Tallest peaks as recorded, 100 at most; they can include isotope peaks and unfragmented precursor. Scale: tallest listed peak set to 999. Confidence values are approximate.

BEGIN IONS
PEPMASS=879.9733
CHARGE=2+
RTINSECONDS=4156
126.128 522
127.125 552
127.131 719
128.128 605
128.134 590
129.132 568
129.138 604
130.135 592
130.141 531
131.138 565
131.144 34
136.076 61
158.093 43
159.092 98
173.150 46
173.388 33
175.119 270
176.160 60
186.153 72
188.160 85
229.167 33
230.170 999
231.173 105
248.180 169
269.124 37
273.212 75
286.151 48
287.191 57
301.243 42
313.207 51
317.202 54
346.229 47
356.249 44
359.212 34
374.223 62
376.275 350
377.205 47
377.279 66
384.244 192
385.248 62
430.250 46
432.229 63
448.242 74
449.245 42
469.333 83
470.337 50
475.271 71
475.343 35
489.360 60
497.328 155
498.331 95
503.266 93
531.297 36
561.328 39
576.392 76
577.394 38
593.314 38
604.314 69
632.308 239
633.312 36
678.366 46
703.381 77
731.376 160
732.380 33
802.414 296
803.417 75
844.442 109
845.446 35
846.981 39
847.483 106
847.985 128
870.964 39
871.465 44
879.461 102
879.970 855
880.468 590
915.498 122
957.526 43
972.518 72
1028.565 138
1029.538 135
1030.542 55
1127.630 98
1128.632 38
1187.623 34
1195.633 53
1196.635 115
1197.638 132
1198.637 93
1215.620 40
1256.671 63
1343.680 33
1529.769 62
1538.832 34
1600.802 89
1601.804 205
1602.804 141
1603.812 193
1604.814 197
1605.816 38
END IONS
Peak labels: [(175.119, "y1 +R"), (844.442, "y7"), (957.526, "y8 +I"), (1028.565, "y9 +A"), (1127.630, "y10 +V"), (1256.671, "y11 +E"), (287.191, "b1 +[TMT6plex]-G"), (374.223, "b2 +S"), (503.266, "b3 +E"), (632.308, "b4 +E"), (731.376, "b5 +V"), (802.414, "b6 +A"), (915.498, "b7 +I"), (972.518, "b8 +G"), (1029.538, "b9 +G"), (1215.620, "b10 +W"), (1343.680, "b11 +Q"), (158.093, "y1-17"), (286.151, "y2-17"), (346.229, "a2"), (475.271, "a3"), (604.314, "a4"), (703.381, "a5"), (1187.623, "a10"), (870.964, "prec-18(2+)"), (879.970, "prec(2+)"), (159.092, "immonium W"), (230.170, "whole tag"), (126.128, "reporter"), (127.125, "reporter"), (127.131, "reporter"), (128.128, "reporter"), (128.134, "reporter"), (129.132, "reporter"), (129.138, "reporter"), (130.135, "reporter"), (130.141, "reporter"), (131.138, "reporter"), (131.144, "reporter"), (231.173, "whole tag+i"), (633.312, "b4+i"), (732.380, "b5+i"), (803.417, "b6+i"), (845.446, "y7+i"), (871.465, "prec-18(2+)+i"), (880.468, "prec(2+)+i"), (1030.542, "b9+i"), (1128.632, "y10+i")]
Leading candidate: [TMT6plex]-GSEEVAIGGWQLQR (confident, 99%)
Modified residues: a TMT 6/10/11-plex tag on the N-terminus
Elemental formula: C74[13C]4H124N21[15N]O24
Cleavages seen: 12 of 13
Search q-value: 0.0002
Taxon: Drosophila melanogaster
Stretches of unproven order: L12-Q13

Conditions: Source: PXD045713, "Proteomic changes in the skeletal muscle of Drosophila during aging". Species: Drosophila melanogaster. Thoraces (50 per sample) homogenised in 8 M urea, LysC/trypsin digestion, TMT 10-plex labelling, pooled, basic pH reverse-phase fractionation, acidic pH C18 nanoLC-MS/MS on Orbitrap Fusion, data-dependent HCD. Proteolysis was carried out with trypsin. Which instrument and fragmentation? Orbitrap Fusion and HCD.